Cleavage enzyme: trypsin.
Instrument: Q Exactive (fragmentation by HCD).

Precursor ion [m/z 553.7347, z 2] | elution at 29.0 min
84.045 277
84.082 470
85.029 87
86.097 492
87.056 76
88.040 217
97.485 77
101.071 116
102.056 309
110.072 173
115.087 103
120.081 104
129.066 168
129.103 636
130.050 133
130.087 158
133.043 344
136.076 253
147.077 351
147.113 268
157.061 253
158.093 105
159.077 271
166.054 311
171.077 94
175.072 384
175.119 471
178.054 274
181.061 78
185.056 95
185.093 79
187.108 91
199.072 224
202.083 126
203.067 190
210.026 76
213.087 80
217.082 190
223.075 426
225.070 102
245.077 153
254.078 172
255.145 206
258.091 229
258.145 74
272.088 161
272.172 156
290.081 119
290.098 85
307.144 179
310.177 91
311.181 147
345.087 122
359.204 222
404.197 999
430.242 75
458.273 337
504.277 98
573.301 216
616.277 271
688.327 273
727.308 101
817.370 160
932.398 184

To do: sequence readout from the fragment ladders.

Precursor neutral mass is 1105.455 Da (m/z 553.7347, charge state 2+).

With water plus a proton (19.018) as the starting point, the y ladder from the C-terminus reads:
y1 175.119: +156.101 = R
y2 272.172: +97.053 = P
y3 359.204: +87.032 = S
y4 458.273: +99.069 = V
y5 573.301: +115.028 = D
y6 688.327: +115.026 = D
y7 817.370: +129.043 = E
y8 932.398: +115.028 = D
Going from the last y ion to the whole peptide (MH+): 174.06 = a gap consistent with S + S

b ladder as read from the N-terminus, with a proton (1.007) as the base:
b2 175.072: +174.065 = a gap consistent with S + S
b3 290.098: +115.026 = D

Putting the steps together: [gap 174.065]DEDDVSPR. This is not a full sequence.

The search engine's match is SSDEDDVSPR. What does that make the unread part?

- SS: calculated 174.064, observed 174.065
Its calculated mass is 1105.452 Da, and the precursor gives 1105.455.

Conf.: secure
Peak annotations: immonium E-H2O 84.045; immonium D 88.040; immonium E 102.056; a2 147.077; b2-H2O 157.061; y1-NH3 158.093; b2 175.072; y1 175.119; y2-NH3 255.145; b3-H2O 272.088; y2 272.172; b3 290.098; y3 359.204; y4 458.273; y5 573.301; y6 688.327; y7 817.370; y8 932.398